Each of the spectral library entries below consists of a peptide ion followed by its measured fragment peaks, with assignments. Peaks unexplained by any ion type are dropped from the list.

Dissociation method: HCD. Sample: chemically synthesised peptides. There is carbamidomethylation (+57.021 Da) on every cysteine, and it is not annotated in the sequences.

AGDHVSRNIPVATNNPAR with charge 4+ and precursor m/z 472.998
BEGIN PEAKS
(110.071 0.451) [imm. H]
(129.066 0.104) [b(2)]
(141.102 0.089) [int(PA-CO)]
(155.081 0.122) [int(AT-H2O)]
(169.097 0.081) [int(PA)]
(169.133 0.214) [int(PV-CO)]
(172.108 0.187) [y(3)++]
(173.093 0.105) [int(AT)]
(175.119 0.546) [y(1)]
(197.128 0.303) [int(PV)]
(212.103 1.000) [int(NP)]
(246.155 0.215) [y(2)]
(268.166 0.097) [int(PVA)]
(326.182 0.150) [y(3)-NH3]
(343.208 0.866) [y(3)]
(353.157 0.075) [a(4)]
(362.180 0.070) [b(7)++]
(381.150 0.155) [b(4)]
(412.227 0.081) [y(15)++++]
(419.201 0.754) [b(8)++]
(440.225 0.154) [y(4)-NH3]
(457.251 0.264) [y(4)]
(461.745 0.736) [y(9)-NH3++]
(475.743 0.861) [b(9)++]
(480.221 0.089) [b(5)]
(524.268 0.491) [b(10)++]
(554.265 0.079) [y(5)-NH3]
(571.294 0.232) [y(5)]
(573.802 0.200) [b(11)++]
(609.318 0.078) [b(12)++]
(837.390 0.236) [b(8)]
(922.483 0.222) [y(9)-NH3]
(950.479 0.302) [b(9)]
END PEAKS
Match probability: 99%

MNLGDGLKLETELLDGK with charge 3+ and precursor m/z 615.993
BEGIN PEAKS
(104.053 0.140) [imm. M]
(129.102 0.059) [y(1)-H2O]
(147.113 0.022) [y(1)]
(204.134 0.120) [y(2)]
(215.139 0.077) [int(LE-CO)]
(228.134 0.023) [int(NL)]
(229.064 0.076) [b(2)-NH3]
(243.134 0.108) [int(LE)]
(246.091 0.579) [b(2)]
(319.161 0.047) [y(3)]
(359.175 0.137) [b(3)]
(388.214 0.028) [y(7)++]
(399.170 0.030) [b(4)-NH3]
(432.245 0.050) [y(4)]
(514.197 0.025) [b(5)-NH3]
(534.300 0.032) [y(15)+++]
(536.279 0.022) [b(10)++]
(545.329 0.052) [y(5)]
(573.327 0.042) [y(10)++]
(609.985 0.059) [precursor-H2O+++]
(610.318 0.204) [precursor-NH3+++]
(629.867 0.024) [y(11)++]
(658.376 0.192) [y(12)++]
(674.370 0.046) [y(6)]
(684.301 0.024) [b(7)-NH3]
(715.890 0.167) [y(13)++]
(735.395 0.046) [y(14)-H2O++]
(744.401 0.989) [y(14)++]
(775.419 0.123) [y(7)]
(791.940 0.032) [y(15)-H2O++]
(800.943 1.000) [y(15)++]
(849.451 0.099) [y(16)-NH3++]
(857.965 0.664) [y(16)++]
(904.459 0.060) [y(8)]
(1017.544 0.061) [y(9)]
END PEAKS
Match probability: 99%

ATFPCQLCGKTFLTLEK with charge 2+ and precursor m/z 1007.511
BEGIN PEAKS
(129.102 0.055) [y(1)-H2O]
(147.112 0.037) [y(1)]
(276.153 0.036) [y(2)]
(362.208 0.078) [int(TFL)]
(813.399 0.044) [b(14)++]
(838.913 0.043) [y(14)-H2O++]
(847.932 1.000) [y(14)++]
(921.468 0.359) [y(15)++]
(934.460 0.065) [b(16)++]
(998.505 0.979) [precursor-H2O++]
(1036.597 0.047) [y(9)]
(1163.551 0.049) [b(10)]
(1196.631 0.090) [y(10)]
(1309.716 0.067) [y(11)]
(1524.738 0.045) [b(13)]
(1694.881 0.080) [y(14)]
END PEAKS
Match probability: 99%